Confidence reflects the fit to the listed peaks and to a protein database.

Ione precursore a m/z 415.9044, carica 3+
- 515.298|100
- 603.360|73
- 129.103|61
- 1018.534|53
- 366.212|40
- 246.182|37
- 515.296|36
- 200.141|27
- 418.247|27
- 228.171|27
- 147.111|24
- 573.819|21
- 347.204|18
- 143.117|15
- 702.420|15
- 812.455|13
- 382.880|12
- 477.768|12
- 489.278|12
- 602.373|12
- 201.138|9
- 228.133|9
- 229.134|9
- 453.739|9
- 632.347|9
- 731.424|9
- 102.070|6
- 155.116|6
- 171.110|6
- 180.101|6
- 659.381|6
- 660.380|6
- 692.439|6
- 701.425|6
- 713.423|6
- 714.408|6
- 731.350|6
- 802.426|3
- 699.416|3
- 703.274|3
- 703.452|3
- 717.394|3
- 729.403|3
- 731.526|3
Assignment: VKIM(+15.99)KDPATAR
Estimated confidence: near certain, 98%
Elemental formula: C53H96N16O16S
Matched intensity: 31%
Labelled peaks:
y3	347.204
y4	418.247
y5	515.296
y9	1018.534
y10^2	573.819
y10^3	382.880
b2	228.171
b6	731.424
b6^2	366.212

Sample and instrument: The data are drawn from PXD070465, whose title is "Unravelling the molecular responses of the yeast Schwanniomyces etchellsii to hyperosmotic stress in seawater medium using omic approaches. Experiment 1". Schwanniomyces etchellsii was grown in freshwater-based (YPD) or seawater-based (SW-YPD) medium and sampled at different growth stages. Proteomes were compared to find molecular features behind its halotolerance. Enzyme used for proteolysis: trypsin. The mass spectrometer was TripleTOF 6600+.